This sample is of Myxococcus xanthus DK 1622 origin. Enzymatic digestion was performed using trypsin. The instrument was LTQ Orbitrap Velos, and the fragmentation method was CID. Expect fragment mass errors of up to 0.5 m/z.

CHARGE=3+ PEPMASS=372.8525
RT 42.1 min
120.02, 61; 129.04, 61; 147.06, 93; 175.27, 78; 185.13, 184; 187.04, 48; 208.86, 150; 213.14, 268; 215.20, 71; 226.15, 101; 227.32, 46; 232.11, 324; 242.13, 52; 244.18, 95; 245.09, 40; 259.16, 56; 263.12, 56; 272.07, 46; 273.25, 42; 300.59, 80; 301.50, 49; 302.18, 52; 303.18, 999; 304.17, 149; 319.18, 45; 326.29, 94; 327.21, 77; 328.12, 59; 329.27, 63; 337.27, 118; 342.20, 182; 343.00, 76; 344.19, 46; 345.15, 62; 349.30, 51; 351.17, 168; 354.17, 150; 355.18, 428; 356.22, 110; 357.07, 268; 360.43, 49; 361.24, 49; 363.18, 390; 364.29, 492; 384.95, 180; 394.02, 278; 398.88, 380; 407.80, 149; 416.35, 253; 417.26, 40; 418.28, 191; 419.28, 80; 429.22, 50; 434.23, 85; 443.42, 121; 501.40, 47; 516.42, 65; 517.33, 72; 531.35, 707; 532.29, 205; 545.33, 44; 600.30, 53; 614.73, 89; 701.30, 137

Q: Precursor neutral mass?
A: From (m/z − 1.00728) × 3 we get 1115.536 Da.

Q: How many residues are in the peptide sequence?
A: Its length is 10 residues.

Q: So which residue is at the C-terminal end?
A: R (arginine).

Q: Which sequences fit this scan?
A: FDHEATLAGR - 99%

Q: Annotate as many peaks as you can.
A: 175.27 is y1; 208.86 is y4(2+); 232.11 is y2; 259.16 is y5(2+); 263.12 is b2; 300.59 is b5(2+); 303.18 is y3; 342.20 is b6-H2O(2+); 351.17 is b6(2+); 398.88 is b7-H2O(2+); 407.80 is b7(2+); 416.35 is y4; 417.26 is y4+i; 434.23 is b8-H2O(2+); 443.42 is b8(2+); 517.33 is y5; 600.30 is b5; 701.30 is b6

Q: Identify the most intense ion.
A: The peak at m/z 303.18 is the ion y3, which here means the last 3 residues (AGR), charge 1+.

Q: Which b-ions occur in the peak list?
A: b2, b5, b6, b7 and b8.

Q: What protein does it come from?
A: TonB-dependent receptor (MXAN_4746, Q1D365), residues 291 to 300.

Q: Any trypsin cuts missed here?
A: Zero missed sites.